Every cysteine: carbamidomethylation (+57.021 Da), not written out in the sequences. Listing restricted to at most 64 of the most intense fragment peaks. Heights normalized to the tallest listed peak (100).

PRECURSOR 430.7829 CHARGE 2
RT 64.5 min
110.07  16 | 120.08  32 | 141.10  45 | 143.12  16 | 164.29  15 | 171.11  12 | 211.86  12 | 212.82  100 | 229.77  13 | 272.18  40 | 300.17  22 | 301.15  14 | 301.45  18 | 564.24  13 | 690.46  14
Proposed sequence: GISLKKSK
ID confidence: 0.60
Matched peaks: 143.12 is a2+, 171.11 is b2+, 690.46 is y6+

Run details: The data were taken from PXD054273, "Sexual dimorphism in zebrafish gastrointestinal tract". This one is from Danio rerio. The peptides come from proteins digested with trypsin. Spectra were acquired by HCD fragmentation; the instrument was Q Exactive HF.